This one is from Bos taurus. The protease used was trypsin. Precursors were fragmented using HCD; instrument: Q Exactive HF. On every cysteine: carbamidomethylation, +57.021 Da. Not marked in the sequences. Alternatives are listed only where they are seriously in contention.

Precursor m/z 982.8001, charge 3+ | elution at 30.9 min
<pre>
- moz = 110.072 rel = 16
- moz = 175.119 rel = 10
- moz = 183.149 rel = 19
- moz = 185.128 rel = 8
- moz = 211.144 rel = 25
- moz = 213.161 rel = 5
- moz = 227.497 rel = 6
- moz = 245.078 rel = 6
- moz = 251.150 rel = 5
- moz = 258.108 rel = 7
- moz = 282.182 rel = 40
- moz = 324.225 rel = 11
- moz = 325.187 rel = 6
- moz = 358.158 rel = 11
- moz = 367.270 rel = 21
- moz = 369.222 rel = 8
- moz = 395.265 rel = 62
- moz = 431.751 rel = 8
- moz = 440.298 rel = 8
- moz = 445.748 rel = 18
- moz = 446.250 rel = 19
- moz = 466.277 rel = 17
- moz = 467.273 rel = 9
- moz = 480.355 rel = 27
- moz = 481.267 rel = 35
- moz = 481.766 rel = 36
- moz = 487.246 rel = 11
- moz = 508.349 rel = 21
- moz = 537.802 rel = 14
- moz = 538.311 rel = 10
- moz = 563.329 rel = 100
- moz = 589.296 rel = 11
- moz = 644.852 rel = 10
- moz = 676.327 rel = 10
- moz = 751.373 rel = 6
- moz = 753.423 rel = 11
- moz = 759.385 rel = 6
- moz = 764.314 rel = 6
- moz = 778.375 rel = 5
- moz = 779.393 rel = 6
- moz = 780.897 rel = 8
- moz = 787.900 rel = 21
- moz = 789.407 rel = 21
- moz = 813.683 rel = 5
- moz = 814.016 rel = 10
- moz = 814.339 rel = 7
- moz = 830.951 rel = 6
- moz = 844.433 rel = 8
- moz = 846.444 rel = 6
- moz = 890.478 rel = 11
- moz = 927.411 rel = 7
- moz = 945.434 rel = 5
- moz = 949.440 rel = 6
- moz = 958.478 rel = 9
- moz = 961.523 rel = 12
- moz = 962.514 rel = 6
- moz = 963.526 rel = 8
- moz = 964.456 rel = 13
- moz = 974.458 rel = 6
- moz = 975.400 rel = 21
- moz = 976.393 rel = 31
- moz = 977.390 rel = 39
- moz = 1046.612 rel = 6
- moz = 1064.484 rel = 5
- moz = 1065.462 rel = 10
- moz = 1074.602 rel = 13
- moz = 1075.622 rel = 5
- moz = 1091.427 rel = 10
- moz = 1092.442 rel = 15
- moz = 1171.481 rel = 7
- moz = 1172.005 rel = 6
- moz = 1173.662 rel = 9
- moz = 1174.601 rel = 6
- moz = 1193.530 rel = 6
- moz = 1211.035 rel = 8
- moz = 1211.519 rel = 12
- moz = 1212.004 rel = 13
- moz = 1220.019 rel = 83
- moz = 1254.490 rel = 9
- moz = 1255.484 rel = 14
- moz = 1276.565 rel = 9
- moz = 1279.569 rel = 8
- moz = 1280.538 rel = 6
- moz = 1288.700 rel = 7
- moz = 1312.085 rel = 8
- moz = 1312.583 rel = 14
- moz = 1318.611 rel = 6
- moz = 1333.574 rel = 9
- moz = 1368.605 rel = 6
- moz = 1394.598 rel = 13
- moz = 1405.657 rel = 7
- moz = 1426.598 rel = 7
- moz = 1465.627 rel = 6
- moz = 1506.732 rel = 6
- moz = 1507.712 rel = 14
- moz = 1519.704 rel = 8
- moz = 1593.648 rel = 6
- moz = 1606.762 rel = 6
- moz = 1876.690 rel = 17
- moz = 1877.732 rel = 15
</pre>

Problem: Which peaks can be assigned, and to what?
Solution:
y1+ +R 175.12
y3+ +PP 369.22
y4+ +P 466.28
y5+ +P 563.33
y8+ +SGH 844.43
y10+ +GG 958.48
y14+ 1318.61
y15+ +S 1405.66
y17+ +GG 1519.70
y20++ +CSS 927.41
y23++ +SQD 1092.44
y25++ +SA 1171.48
y26++ +P 1220.02
y27++ +L 1276.57
y28++ +A 1312.09
y29++ +L 1368.61
b2+ +LP 211.14
b3+ +L 324.23
b4+ +A 395.27
b5+ +L 508.35
y21-NH3++ 976.39
y26-NH3++ 1211.52
b10-NH3+ 961.52
a2+ 183.15
a4+ 367.27
a5+ 480.36
internal-PLA 282.18
imm. H 110.07
y28++ 13C 1312.58

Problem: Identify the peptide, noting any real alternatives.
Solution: LPLALPSASQDCSSGGSGSSEGGSGHPPPPR (confidence 99%)
Apparently also in the isolation window: EDIVLNSQNCISPSETR (2+), giving b2+ 245.08, b3+ 358.16, y5+ 589.30, y6+ 676.33, y7+ 789.41, y8+ 949.44